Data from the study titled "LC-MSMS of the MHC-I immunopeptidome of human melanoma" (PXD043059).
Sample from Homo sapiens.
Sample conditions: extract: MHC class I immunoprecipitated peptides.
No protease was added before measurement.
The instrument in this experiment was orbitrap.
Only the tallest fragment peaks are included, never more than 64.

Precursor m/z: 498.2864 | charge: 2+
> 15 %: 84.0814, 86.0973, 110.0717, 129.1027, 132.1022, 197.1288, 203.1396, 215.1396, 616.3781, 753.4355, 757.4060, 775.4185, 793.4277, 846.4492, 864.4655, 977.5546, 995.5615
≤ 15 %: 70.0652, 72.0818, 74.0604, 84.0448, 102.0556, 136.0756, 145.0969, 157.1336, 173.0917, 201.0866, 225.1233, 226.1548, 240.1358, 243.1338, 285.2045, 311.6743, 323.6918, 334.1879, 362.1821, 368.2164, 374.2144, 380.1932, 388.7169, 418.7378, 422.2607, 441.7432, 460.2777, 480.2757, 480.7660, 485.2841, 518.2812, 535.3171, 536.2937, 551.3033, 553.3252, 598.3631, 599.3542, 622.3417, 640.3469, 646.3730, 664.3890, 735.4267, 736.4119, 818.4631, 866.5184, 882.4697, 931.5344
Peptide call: ELHRKEAL (very high)
Mass error: +2.3 ppm
Share of listed intensity explained: 74%
Bond coverage: 7 of 7
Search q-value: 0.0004
Protein: Heme oxygenase 2 (HMOX2, P30519)
Species: Homo sapiens
Stretches of unproven order: none
Peak annotations:
753.4355 → y6+
215.1396 → a2+
995.5615 → parent+
86.0973 → L/I immonium
110.0717 → H immonium
775.4185 → b6-H2O+
864.4655 → b7+
616.3781 → y5+
132.1022 → y1+
846.4492 → b7-H2O+
84.0814 → K-NH3 immonium
793.4277 → b6+
203.1396 → y2+
102.0556 → a1+
362.1821 → b3-H2O+
664.3890 → b5+
866.5184 → y7+
646.3730 → b5-H2O+
460.2777 → y4+
518.2812 → b4-H2O+
380.1932 → b3+
201.0866 → internal EA
323.6918 → b5-H2O++
84.0448 → E-H2O immonium
536.2937 → b4+
485.2841 → internal RKEA
243.1338 → b2+
225.1233 → b2-H2O+
173.0917 → internal EA-CO
599.3542 → y5-NH3+
368.2164 → y6-H2O++
598.3631 → y5-H2O+
551.3033 → internal HRKE
735.4267 → y6-H2O+
422.2607 → internal HRK
736.4119 → y6-NH3+
285.2045 → internal RK